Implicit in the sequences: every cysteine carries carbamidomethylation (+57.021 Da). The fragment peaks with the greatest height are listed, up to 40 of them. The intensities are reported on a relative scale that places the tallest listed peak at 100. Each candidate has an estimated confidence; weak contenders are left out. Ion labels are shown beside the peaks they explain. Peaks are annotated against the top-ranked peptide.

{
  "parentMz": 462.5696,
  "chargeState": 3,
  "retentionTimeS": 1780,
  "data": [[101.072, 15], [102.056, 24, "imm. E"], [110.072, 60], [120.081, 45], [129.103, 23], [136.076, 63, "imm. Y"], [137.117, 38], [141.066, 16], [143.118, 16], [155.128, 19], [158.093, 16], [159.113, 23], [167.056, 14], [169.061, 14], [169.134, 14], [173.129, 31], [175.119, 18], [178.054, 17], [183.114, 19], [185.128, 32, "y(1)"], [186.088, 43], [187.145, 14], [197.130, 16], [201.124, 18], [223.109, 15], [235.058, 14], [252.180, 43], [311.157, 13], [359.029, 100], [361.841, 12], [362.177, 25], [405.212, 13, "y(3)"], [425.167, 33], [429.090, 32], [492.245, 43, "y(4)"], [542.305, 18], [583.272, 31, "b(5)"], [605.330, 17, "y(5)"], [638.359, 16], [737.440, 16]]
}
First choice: R[+10.0083]TEEGPTLSYGR[+10.0083] (0.75)
Neutral mass: 1384.687 Da

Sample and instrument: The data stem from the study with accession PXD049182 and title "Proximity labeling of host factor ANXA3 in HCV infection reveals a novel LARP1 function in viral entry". Recorded for this sample: organism: Homo sapiens; hepatitis C virus; strain: Huh7.5; material: cell lysate streptavidin pull-down; extract: biotinylated proteins, streptavidin enrichment, in-gel trypsin digest. Protease for the digest: trypsin. MS instrument: Q Exactive | fragmentation: HCD.